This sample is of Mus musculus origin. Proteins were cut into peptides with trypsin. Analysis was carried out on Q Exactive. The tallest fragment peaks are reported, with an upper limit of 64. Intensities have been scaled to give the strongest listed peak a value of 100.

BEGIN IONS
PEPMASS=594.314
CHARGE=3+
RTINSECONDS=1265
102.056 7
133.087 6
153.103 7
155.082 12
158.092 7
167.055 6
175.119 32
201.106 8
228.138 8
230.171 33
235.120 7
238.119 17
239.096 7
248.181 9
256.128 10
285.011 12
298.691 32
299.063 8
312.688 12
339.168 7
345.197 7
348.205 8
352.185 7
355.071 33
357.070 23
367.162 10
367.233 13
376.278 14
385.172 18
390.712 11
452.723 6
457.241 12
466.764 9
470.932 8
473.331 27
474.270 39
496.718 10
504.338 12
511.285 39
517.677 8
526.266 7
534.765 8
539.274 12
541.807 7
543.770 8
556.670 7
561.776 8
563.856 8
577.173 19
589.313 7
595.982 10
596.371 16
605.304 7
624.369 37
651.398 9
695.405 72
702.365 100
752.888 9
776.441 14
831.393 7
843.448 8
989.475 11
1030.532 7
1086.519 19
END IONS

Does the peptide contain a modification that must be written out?
Yes, the peptide carries a TMT 6/10/11-plex tag on the N-terminus.

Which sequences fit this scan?
[TMT6plex]-HSGIAPGTEPMPTTR
How sure: 0.99

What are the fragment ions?
y1 175.12, y4 474.27, y5 605.30, y6 702.37, y7 831.39, y9 989.48, y10 1086.52, y10 2+ 543.77, b1 367.23, b3 511.29, b4 624.37, b4 2+ 312.69, b5 695.41, b5 2+ 348.21, y1-NH3 158.09, y4-NH3 457.24, y10-H2O 2+ 534.77, b8-H2O 2+ 466.76, a4 596.37, int. PG 155.08, int. PGT-H2O 238.12, int. PGT 256.13, int. PGTE 385.17, imm. E 102.06, cleaved tag 230.17

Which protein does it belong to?
Cullin-9 (Cul9, Q80TT8), residues 902 to 916.

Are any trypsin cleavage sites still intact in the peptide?
Zero.

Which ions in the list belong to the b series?
b1, b3, b4 and b5.

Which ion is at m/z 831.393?
Peak m/z 831.393 -> y7: the last 7 residues (EPMPTTR), charge 1+.